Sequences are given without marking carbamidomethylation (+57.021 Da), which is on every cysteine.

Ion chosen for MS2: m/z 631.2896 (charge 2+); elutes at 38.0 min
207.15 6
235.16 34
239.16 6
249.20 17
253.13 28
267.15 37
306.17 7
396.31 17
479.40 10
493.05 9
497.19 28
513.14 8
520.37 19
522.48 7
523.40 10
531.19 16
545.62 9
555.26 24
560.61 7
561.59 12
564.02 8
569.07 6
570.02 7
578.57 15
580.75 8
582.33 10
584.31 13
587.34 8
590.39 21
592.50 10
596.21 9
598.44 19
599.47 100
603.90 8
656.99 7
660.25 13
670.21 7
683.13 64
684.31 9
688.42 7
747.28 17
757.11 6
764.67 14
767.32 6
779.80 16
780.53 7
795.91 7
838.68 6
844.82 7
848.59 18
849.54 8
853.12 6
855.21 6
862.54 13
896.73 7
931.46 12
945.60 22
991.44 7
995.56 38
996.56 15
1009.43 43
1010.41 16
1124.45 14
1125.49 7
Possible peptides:
- HEFTYALM(+15.99)PH 0.99
Modified residues: oxidation on M8
Calculated monoisotopic mass: 1260.5597 Da
Bonds covered: 8 of 9
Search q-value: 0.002
Peptide ends: one end was not made by the enzyme
Order not shown by the fragments: P9-H10
Explained peaks: y2 at 253.13, y4 at 513.14, y5 at 584.31, y6 at 747.28, y7 at 848.59, y8 at 995.56, y9 at 1124.45, b2 at 267.15, b7 at 862.54, b8 at 1009.43, y2-H2O at 235.16, b2-H2O at 249.20, b3-H2O at 396.31, b4-H2O at 497.19, b5-H2O at 660.25, b8-H2O at 991.44, a2 at 239.16, y7 iso1 at 849.54, y8 iso1 at 996.56, b8 iso1 at 1010.41, y9 iso1 at 1125.49

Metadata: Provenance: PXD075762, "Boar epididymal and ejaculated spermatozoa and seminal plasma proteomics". The analysed material came from Sus scrofa domesticus. SDS protein extraction, SDS-PAGE (4-20%) cut into 20 bands, in-gel digestion, C18 zip-tip cleanup; nanoLC (PepMap C18 50 cm, 90 min gradient) on LTQ Orbitrap Velos, positive DDA top-20 CID. Sample conditions: strain: Pietrain; material: ejaculated spermatozoa; health: mature fertile; fraction: gel band 3; extract: SDS extraction, SDS-PAGE in-gel tryptic digest. Enzyme used for proteolysis: trypsin. Instrument and fragmentation method: LTQ Orbitrap Velos, CID. MS2 resolution: low (0.5 m/z tolerance).